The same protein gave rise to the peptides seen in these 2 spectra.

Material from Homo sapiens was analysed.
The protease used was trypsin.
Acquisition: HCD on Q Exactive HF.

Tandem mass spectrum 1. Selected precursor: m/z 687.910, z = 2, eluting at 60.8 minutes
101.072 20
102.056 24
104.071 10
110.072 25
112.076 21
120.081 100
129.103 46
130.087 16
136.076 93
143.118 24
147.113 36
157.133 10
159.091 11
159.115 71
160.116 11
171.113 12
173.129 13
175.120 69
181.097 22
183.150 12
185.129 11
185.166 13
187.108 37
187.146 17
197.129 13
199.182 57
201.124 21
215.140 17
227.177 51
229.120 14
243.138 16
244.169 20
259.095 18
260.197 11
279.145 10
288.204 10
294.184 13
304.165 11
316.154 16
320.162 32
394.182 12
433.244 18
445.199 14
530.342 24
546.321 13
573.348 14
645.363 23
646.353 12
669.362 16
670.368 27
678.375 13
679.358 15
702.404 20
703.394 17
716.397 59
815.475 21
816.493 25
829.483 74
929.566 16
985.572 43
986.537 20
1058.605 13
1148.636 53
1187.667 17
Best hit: LLYK[Formyl]LADLIER, probability 0.90
Fragment matches: {"102.056": "imm. E", "136.076": "imm. Y", "175.120": "y1", "199.182": "a2", "227.177": "b2", "304.165": "y2", "433.244": "LYK[Formyl] internal", "645.363": "y5", "716.397": "y6", "829.483": "y7", "985.572": "y8", "1148.636": "y9"}

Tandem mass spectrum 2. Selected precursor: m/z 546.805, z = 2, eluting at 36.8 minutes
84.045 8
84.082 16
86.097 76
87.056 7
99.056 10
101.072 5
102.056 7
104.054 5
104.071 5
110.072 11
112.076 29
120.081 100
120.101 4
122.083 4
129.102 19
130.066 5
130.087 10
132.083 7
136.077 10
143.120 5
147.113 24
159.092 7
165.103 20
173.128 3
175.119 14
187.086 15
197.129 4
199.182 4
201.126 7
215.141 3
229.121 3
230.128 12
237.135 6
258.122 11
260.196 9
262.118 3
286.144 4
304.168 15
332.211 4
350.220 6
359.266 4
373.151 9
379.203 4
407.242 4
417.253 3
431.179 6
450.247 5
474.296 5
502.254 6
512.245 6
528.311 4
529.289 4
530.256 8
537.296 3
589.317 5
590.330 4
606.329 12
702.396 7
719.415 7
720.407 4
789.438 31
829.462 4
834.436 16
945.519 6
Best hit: FK[Formyl]SLDDVIK, probability 0.90
Fragment matches: {"84.082": "imm. K-NH3", "86.097": "imm. L/I", "120.081": "imm. F", "129.102": "y1-H2O", "130.087": "y1-NH3", "147.113": "y1", "173.128": "SL-CO internal", "201.126": "SL internal", "260.196": "y2", "304.168": "b2", "359.266": "y3", "431.179": "SLDD internal", "474.296": "y4", "589.317": "y5", "702.396": "y6", "789.438": "y7", "945.519": "y8"}

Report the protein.
Aldehyde dehydrogenase 1A1 (ALDH1A1, P00352).

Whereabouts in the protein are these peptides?
LLYKLADLIER (88-98), FKSLDDVIK (411-419).

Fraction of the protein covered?
A total of 20 of 501 residues (4%).